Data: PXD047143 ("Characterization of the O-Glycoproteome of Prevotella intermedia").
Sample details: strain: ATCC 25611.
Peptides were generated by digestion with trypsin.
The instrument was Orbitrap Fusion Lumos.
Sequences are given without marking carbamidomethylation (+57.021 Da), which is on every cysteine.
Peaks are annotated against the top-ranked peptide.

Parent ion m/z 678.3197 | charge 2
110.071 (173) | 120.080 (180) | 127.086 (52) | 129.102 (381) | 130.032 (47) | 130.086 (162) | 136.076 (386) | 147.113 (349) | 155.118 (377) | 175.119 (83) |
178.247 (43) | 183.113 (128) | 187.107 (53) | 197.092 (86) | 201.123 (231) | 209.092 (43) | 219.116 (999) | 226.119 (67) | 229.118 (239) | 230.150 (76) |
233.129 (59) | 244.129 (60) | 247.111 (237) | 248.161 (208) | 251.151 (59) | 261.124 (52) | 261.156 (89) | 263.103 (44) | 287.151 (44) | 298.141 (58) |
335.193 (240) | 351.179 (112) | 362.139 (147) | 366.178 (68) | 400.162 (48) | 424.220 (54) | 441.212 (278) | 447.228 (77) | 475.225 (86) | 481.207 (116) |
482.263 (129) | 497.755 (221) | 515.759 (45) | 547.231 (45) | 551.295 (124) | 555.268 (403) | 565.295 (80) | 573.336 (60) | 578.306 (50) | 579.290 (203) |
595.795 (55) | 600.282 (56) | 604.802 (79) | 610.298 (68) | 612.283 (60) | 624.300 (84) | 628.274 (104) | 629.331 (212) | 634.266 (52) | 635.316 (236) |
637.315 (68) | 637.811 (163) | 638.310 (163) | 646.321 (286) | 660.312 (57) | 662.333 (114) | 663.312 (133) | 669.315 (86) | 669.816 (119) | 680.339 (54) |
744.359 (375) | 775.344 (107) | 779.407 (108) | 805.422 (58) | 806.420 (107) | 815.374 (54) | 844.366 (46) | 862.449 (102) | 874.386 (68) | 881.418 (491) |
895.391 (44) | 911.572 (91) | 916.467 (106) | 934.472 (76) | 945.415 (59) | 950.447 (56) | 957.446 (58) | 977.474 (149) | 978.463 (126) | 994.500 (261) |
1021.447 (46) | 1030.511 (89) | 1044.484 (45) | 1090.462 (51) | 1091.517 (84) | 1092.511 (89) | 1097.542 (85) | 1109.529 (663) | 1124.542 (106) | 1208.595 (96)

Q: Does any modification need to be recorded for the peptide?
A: Yes. The peptide carries the following: oxidation on M1 and deamidation on N3.

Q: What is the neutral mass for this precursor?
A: Subtract 1.00728 from the m/z and multiply the result by 2: 1354.625 Da.

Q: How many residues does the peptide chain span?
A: Peptide length = 11 residues.

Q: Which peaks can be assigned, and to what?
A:
147.113: y1 +K
248.161: y2 +T
335.193: y3 +S
482.263: y4 +F
629.331: y5 +F
744.359: y6 +D
881.418: y7 +H
441.212: y7²⁺
994.500: y8 +L
497.755: y8²⁺
1109.529: y9 +N[+0.9840]
555.268: y9²⁺
1208.595: y10 +V
604.802: y10²⁺
247.111: b2 +M[+15.9949]V
362.139: b3 +N[+0.9840]
475.225: b4 +L
612.283: b5 +H
874.386: b7 +DF
1021.447: b8 +F
129.102: y1-H2O
130.086: y1-NH3
230.150: y2-H2O
977.474: y8-NH3
1091.517: y9-H2O
1092.511: y9-NH3
595.795: y10-H2O²⁺
183.113: b2-CH4SO
298.141: b3-CH4SO
663.312: b6-CH4SO
957.446: b8-CH4SO
1044.484: b9-CH4SO
1090.462: b9-H2O
219.116: a2
447.228: a4
646.321: parent-CH4SO²⁺
669.315: parent-H2O²⁺
201.123: int N[+0.9840]L-CO
229.118: int N[+0.9840]L
251.151: int LH
263.103: int DF
366.178: int N[+0.9840]LH
400.162: int HDF
481.207: int N[+0.9840]LHD
547.231: int HDFF
110.071: H immonium
120.080: F immonium
669.816: parent-H2O²⁺ M+1

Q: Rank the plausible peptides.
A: M[+15.9949]VN[+0.9840]LHDFFSTK (prob. 99%)

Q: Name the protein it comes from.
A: Outer membrane protein beta-barrel domain-containing protein (CTM46_00655, A0A2D3LHT2), residues 234 to 244; number of other genes with the same peptide: 9.

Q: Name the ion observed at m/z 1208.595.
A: It is y10 at m/z 1208.595: the last 10 residues (VNLHDFFSTK), charge 1+.

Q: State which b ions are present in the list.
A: b2, b3, b4, b5, b7 and b8.